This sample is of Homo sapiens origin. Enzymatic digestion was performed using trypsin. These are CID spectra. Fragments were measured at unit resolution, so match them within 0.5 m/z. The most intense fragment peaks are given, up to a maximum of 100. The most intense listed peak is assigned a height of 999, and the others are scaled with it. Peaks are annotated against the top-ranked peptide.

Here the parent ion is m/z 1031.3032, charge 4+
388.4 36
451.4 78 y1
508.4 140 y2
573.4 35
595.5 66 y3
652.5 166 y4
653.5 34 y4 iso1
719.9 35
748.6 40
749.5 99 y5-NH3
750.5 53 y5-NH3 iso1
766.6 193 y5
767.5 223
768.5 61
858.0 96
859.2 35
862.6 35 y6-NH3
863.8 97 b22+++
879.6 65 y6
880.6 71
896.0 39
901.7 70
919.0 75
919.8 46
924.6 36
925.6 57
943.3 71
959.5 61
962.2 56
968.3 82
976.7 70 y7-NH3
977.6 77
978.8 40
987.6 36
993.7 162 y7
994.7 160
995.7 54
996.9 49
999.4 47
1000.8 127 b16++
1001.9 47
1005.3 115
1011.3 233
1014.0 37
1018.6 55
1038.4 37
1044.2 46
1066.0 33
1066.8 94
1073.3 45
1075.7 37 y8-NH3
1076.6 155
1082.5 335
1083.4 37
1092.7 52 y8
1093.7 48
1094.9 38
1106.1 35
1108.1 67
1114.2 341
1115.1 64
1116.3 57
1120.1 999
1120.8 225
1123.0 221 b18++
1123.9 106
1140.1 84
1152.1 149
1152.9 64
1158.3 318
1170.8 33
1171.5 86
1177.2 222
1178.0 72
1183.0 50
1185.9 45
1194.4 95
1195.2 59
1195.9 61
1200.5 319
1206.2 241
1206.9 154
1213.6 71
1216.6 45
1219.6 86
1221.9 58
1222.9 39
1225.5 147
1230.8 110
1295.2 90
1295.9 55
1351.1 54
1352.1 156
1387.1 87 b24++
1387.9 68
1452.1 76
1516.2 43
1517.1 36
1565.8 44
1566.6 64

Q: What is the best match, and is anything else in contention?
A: TIGTK[TMTpro]PVAHIDQFTADMLGSAELAEEVNLNGSGK[TMTpro]
Conf.: almost certain

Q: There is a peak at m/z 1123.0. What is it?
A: The peak at m/z 1123.0 is b18++: the first 18 residues (TIGTKPVAHIDQFTADML), charge 2+.

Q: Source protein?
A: T-complex protein 1 subunit delta (CCT4, P50991), residues 339 to 372.